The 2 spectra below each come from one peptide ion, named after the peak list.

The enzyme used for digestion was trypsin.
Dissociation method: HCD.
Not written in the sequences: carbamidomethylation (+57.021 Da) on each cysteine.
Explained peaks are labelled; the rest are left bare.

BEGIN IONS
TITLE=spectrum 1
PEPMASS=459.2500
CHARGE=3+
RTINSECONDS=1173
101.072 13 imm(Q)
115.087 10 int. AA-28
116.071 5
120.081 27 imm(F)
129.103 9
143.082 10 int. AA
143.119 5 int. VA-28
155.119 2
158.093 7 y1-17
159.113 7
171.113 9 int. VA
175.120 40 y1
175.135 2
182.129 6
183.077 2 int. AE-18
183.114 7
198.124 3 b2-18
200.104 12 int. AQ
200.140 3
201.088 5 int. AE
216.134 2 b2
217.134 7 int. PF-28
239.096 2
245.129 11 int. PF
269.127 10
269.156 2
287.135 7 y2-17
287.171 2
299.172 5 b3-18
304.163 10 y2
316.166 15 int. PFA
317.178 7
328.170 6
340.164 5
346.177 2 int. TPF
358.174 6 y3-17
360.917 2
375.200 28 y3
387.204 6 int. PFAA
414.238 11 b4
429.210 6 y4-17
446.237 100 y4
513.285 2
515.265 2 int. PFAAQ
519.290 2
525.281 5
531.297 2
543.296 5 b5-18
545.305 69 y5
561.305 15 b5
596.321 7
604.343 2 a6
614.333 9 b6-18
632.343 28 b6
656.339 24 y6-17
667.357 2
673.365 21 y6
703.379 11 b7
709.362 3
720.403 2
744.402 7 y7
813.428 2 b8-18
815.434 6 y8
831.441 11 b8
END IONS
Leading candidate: KSTPFAAQVAAER
Reliability: 99%
Calculated monoisotopic mass: 1374.7256 Da; Intensity explained: 85%

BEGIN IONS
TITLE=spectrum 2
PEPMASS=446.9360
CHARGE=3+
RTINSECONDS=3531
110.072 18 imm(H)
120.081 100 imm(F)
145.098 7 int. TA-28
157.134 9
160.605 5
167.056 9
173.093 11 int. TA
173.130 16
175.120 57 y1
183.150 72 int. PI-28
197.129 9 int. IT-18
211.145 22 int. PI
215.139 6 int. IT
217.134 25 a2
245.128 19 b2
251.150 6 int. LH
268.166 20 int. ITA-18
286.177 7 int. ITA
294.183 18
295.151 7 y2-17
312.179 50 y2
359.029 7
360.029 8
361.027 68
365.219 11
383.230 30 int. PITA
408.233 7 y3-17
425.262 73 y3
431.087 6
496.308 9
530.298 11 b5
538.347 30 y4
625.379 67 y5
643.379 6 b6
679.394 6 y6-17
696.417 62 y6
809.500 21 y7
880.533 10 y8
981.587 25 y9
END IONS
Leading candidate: FPITAIASILHR
Reliability: 99%
Calculated monoisotopic mass: 1337.7820 Da; Intensity explained: 83%